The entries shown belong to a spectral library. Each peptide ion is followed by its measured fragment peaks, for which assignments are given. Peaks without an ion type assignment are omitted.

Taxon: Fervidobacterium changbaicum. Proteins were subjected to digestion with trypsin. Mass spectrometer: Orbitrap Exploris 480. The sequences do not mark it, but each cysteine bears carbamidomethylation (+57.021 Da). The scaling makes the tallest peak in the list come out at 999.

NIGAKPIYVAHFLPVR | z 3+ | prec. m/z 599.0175
  120.081 (393) imm F
  136.075 (349) imm Y
  175.119 (304) y1
  183.148 (328) internal PI-CO
  200.139 (999) a2
  209.103 (71) internal AH
  211.144 (273) internal PI
  228.134 (281) b2
  274.186 (66) y2
  285.156 (124) b3
  354.216 (104) y3-NH3
  371.239 (245) y3
  374.205 (121) internal PIY
  384.730 (194) y6²⁺
  473.276 (84) internal PIYV
  484.324 (244) y4
  523.305 (105) y14³⁺
  551.313 (119) y9²⁺
  607.850 (71) y10²⁺
  631.395 (449) y5
  656.382 (450) y11²⁺
  768.453 (343) y6
  784.459 (173) y14²⁺
  839.495 (253) y7
  857.484 (99) b8
  938.551 (182) y8
  1101.614 (198) y9
  1311.756 (305) y11
Confidence in the match: confident

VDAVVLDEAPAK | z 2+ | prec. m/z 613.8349
  187.108 (173) a2
  215.103 (659) b2
  286.139 (999) b3
  315.203 (696) y3
  357.213 (159) a4
  385.210 (267) b4
  386.241 (115) y4
  630.309 (266) y6
  743.389 (524) y7
  842.457 (696) y8
  941.522 (136) y9
  1012.577 (164) y10
Confidence in the match: confident

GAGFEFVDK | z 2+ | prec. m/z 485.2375
  120.081 (999) imm F
  129.066 (742) b2
  129.102 (491) y1-H2O
  130.087 (153) y1-NH3
  147.113 (264) y1
  177.102 (450) internal GF-CO
  186.088 (136) b3
  205.098 (290) internal GF
  244.130 (73) y2-H2O
  249.123 (90) internal FE-CO
  262.139 (424) y2
  277.117 (234) internal FE
  334.140 (236) internal GFE
  361.206 (214) y3
  362.168 (53) internal FVD
  481.209 (89) internal GFEF
  508.277 (369) y4
  619.308 (140) y5-H2O
  637.317 (387) y5
  784.387 (145) y6
  841.412 (518) y7
Confidence in the match: confident

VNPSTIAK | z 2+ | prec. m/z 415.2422
  129.102 (917) y1-H2O
  130.086 (291) y1-NH3
  147.113 (481) y1
  186.124 (283) a2
  197.092 (345) b2-NH3
  201.123 (278) y2-NH3
  214.119 (412) b2
  218.150 (171) y2
  268.130 (216) internal PST-H2O
  286.141 (170) internal PST
  308.685 (341) y6²⁺
  331.234 (118) y3
  399.222 (212) internal PSTI
  432.282 (131) y4
  470.264 (93) internal PSTIA
  481.244 (57) b5-H2O
  519.316 (199) y5
  616.365 (999) y6
  730.408 (151) y7
Confidence in the match: confident